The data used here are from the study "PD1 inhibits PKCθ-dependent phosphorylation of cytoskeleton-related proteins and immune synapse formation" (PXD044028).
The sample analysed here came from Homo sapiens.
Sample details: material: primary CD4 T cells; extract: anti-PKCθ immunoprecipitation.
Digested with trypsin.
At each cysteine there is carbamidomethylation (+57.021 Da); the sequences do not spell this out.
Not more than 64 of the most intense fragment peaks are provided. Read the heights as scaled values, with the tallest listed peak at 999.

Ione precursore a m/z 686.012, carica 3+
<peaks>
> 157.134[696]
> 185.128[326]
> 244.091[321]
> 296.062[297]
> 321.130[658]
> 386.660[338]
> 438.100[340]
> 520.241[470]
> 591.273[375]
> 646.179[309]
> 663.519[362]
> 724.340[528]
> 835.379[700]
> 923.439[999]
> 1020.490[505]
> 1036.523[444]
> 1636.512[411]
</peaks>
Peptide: AIQDYLSTQLAQDSEFVK (prob. 90%)
Elemental formula: C91H142N22O32 | Calculated mass: 2055.0161 Da | Explained intensity: 61% | Bonds covered: 5 of 17 | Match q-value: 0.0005 | Protein: Phosphatidylinositol 3,4,5-trisphosphate 5-phosphatase 1 (INPP5D, Q92835) | Position in protein: 183-200 | Residues the ladder does not order: A1-I2, Q3-Y5, L6-Q9, A11-Q12, D13-K18
Assigned peaks: 923.439 [y8], 835.379 [y7-NH3], 157.134 [a2], 724.340 [y6], 1020.490 [b9], 1036.523 [y9], 591.273 [b5], 185.128 [b2], 244.091 [QD internal]